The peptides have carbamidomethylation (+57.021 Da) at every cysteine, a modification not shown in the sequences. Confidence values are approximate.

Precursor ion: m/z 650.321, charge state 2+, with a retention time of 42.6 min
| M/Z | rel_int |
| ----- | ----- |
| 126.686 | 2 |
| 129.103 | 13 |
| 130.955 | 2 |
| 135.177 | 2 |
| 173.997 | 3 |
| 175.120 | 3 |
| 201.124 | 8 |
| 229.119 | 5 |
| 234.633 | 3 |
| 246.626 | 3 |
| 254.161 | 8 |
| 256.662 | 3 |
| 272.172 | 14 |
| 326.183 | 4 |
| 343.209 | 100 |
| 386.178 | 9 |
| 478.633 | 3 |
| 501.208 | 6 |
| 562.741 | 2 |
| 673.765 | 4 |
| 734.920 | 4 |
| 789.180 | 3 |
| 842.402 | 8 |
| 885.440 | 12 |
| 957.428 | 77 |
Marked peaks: y(3) = 343.209, b(8) = 957.428, int DNR = 386.178, a(2) = 201.124, int PR = 254.161, b(7) = 842.402, int DDNR = 501.208, b(2) = 229.119, y(3)-NH3 = 326.183
Candidates:
* DILDDNRDPRA, probability 0.90
Elemental formula: C52H86N18O21
Theoretical neutral mass: 1298.6215 Da
Matched intensity: 75%
Cleavages seen: 3 of 10
Protein's organism: Trichoplusia ni

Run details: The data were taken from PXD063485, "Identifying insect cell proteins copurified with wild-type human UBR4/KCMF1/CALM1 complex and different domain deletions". Sample from Trichoplusia ni. The sample: strain: High Five cells; material: purified recombinant human UBR4/KCMF1/CALM1 complex with copurified insect proteins; extract: HisTrap affinity and size-exclusion purification. Enzymatic digestion was performed using Asp-N. Setup: Orbitrap Exploris 480, HCD.